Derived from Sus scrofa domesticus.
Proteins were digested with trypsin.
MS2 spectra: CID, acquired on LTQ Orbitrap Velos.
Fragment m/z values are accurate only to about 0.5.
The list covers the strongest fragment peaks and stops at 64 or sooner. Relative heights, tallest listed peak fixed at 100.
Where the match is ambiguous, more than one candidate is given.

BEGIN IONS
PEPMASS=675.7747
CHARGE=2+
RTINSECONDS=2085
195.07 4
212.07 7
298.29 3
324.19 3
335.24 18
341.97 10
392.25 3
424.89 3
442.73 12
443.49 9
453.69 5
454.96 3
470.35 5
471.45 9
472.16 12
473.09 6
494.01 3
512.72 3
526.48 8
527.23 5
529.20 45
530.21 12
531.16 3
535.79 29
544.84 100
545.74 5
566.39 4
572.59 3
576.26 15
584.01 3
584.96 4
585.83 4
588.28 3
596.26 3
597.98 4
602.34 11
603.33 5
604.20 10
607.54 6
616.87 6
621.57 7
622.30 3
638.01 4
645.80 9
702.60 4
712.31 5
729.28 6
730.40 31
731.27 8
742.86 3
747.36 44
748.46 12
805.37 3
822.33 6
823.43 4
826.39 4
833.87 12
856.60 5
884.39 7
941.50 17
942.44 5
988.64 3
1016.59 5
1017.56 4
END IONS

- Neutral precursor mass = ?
  1349.535 Da; that is (m/z − 1.00728) times 2.

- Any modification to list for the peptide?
  Yes, as follows: dioxidation on W6 and carbamidomethylation on C9.

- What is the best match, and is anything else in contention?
  FDFGHW[+31.9898]GHC[+57.0215]R
Conf.: high, 90%

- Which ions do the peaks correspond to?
  335.24 -> y2+, 392.25 -> b3-H2O+, 442.73 -> y6++, 471.45 -> y7++, 472.16 -> y3+, 529.20 -> y4+, 530.21 -> y4+ 13C, 544.84 -> y8++, 576.26 -> a5+, 602.34 -> y9++, 604.20 -> b5+, 747.36 -> y5+, 748.46 -> y5+ 13C, 822.33 -> b6+, 823.43 -> b6+ 13C, 884.39 -> y6+, 941.50 -> y7+, 942.44 -> y7+ 13C, 1016.59 -> b8+, 1017.56 -> b8+ 13C

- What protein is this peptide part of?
  Seminal plasma acrosin inhibitor A1 (P00999), residues 49 to 58 (not unique: other genes encoding it, 21).

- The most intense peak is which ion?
  The ion y8++ gives the peak at m/z 544.84; it corresponds to the last 8 residues (FGHWGHCR), charge 2+.

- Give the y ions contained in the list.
  y2, y3, y4, y5, y6, y7, y8 and y9.